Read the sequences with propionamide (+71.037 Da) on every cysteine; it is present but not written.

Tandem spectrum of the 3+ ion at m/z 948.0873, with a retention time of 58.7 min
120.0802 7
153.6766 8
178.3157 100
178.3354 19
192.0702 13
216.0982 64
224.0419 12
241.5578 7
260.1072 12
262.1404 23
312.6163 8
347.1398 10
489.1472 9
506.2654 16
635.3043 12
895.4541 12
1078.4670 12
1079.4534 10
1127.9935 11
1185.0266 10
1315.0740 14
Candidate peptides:
* SQMQLVEREENDEDEDLFEMIDK (probable)
Modifications: none
Chemical formula: C117H184N30O48S2
Matched intensity: 48%
Observed mass: 2841.240 Da
What each peak is:
120.0802 7 Imm-F
153.6766 8 unassigned
178.3157 100 unassigned
178.3354 19 unassigned
192.0702 13 unassigned
216.0982 64 b2
224.0419 12 unassigned
241.5578 7 unassigned
260.1072 12 internal QM
262.1404 23 y2
312.6163 8 unassigned
347.1398 10 b3
489.1472 9 internal DEDE
506.2654 16 y4
635.3043 12 y5
895.4541 12 y7
1078.4670 12 y17(2+)
1079.4534 10 unassigned
1127.9935 11 y18(2+)
1185.0266 10 unassigned
1315.0740 14 unassigned

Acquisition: The sample: organism: Arabidopsis thaliana; material: recombinant DMC1 protein purified from Escherichia coli; treatment: in vitro ubiquitination assay. Protein cleavage by trypsin. The mass spectrometer used for acquisition was Orbitrap Fusion Lumos.